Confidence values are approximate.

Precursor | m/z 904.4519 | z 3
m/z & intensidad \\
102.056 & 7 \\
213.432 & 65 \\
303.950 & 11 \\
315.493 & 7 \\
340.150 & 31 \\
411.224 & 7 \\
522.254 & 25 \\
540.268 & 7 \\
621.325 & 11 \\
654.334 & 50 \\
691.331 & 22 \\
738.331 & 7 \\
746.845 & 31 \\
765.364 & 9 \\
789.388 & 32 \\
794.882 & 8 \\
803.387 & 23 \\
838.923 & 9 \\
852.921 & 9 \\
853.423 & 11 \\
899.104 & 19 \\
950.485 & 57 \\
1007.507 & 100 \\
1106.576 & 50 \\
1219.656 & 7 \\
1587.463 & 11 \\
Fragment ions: 654.334 is y5 | 853.423 is y7 +AQ | 950.485 is y8 +P | 1007.507 is y9 +G | 1106.576 is y10 +V | 1219.656 is y11 +L | 340.150 is b3 +(pyro)-QVE | 540.268 is b5 +VT | 746.845 is b13^2+ | 803.387 is b14^2+ +L | 852.921 is b15^2+ +V | 765.364 is y6-NH3 | 522.254 is b5-H2O | 621.325 is b6-H2O | 738.331 is b13-NH3^2+ | 102.056 is imm E
Peptide: (pyro)-QVEVTVHKGDQC(cam)QLVGPAQPSHWK
Confidence: fairly high, 90%
Modified residues: cyclisation to pyroglutamate on the N-terminus and carbamidomethylation on C12
Formula: C119H183N35O36S
Mass error: +2.0 ppm
Bonds covered: 8 of 23
Protein's organism: Mus musculus

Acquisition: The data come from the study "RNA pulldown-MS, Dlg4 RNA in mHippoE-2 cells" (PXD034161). In terms of species, the sample is from Mus musculus. Conditions of this sample: strain: mHippoE-2; material: hippocampal cell line lysate; extract: RNA pulldown, streptavidin-agarose, biotin elution. Proteins were digested with trypsin. Note that the instrument was Q Exactive HF.